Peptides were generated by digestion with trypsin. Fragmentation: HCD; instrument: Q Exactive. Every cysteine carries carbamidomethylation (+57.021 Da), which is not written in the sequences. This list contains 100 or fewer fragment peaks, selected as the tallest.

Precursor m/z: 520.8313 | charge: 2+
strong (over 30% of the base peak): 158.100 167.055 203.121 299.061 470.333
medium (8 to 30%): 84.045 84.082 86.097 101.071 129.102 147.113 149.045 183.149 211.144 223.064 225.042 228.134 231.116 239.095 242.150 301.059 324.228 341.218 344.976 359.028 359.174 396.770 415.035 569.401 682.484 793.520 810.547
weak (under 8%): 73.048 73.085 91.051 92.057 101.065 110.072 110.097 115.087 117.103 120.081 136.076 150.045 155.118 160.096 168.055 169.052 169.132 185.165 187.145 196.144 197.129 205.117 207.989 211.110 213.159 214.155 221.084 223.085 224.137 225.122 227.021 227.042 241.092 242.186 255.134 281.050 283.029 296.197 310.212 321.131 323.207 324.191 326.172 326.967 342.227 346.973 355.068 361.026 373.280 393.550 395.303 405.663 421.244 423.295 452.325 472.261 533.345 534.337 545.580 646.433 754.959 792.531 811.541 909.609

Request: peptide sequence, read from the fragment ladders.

The 2+ precursor at m/z 520.8313 corresponds to a neutral mass of 1039.648 Da.

y ladder as read from the C-terminus, with water plus a proton (19.018) as the base:
y1 147.113: +128.095 = K
y3 373.280: +226.167 = a gap consistent with L/I + L/I
y4 470.333: +97.053 = P
y5 569.401: +99.068 = V
y6 682.484: +113.083 = L/I
y7 810.547: +128.063 = Q
y8 909.609: +99.062 = V
Last y -> MH+ (whole peptide): 131.05 = M

The b ions, taken from the N-terminus, build up from a proton (1.007):
b2 231.116: +230.109 = a gap consistent with E + T, or M + V
b3 359.174: +128.058 = Q
b4 472.261: +113.087 = L/I

Result: MVQLVP(226.167 Da)K, incomplete where a mass is shown. Any L could be I.

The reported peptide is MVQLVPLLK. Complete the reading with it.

LL weighs 226.168, for the gap of 226.167.
Its calculated mass is 1039.646 Da, and the precursor gives 1039.648.

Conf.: 99%
Assigned peaks: 147.113 is y1, 373.280 is y3, 470.333 is y4, 569.401 is y5, 682.484 is y6, 810.547 is y7, 909.609 is y8, 231.116 is b2, 359.174 is b3, 472.261 is b4, 129.102 is y1-18, 242.186 is y2-18, 452.325 is y4-18, 793.520 is y7-17, 203.121 is a2, 310.212 is LVP internal, 324.228 is PLL internal, 341.218 is VQL internal, 423.295 is LVPL internal, 84.045 is imm(Q-17), 84.082 is imm(K-17), 86.097 is imm(L/I), 101.071 is imm(Q)